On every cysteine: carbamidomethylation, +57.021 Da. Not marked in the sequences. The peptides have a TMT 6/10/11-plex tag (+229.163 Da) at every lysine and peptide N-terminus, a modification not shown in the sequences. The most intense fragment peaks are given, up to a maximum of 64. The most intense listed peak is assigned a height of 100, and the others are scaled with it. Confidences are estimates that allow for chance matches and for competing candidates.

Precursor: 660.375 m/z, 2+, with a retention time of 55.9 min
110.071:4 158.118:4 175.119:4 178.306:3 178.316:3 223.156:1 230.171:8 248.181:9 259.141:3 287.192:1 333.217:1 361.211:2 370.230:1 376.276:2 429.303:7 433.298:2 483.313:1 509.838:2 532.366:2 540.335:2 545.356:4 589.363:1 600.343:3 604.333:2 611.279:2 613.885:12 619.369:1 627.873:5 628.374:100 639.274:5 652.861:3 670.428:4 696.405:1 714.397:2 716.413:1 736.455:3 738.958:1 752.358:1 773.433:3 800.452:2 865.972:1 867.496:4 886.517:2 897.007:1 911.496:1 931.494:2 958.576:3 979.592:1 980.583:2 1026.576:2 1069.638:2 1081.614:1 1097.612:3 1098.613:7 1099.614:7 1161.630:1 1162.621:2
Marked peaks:
175.12	y1 +R
716.41	y6
773.43	y7 +G
886.52	y8 +I
287.19	b1 +G
604.33	b4 +M(+15.99)IG
800.45	b6 +PV
931.49	b7 +M
259.14	y2-NH3
370.23	b2-CH4SO
483.31	b3-CH4SO
540.34	b4-CH4SO
736.46	b6-CH4SO
867.50	b7-CH4SO
980.58	b8-CH4SO
1026.58	b8-H2O
628.37	p-CH4SO(2+)
230.17	cleaved tag
Possible sequences:
#1 GM(+15.99)IGPVMITR 90%
Monoisotopic mass: 1318.7304 Da
Cleavages seen: 7 of 9
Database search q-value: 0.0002
Precursor neutral mass: 1318.735 Da
Order not fixed by the main ion series: P5-V6, I8-T9

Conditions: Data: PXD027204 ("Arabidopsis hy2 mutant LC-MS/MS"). The sample analysed here came from Arabidopsis thaliana. Sample conditions: strain: Col-4; material: seedlings; genotype: wild type; medium: half-strength Murashige and Skoog, 1% sucrose, agar; fraction: 5. The protein sample was treated with trypsin for digestion. Recorded with HCD fragmentation (instrument: Orbitrap Fusion Lumos).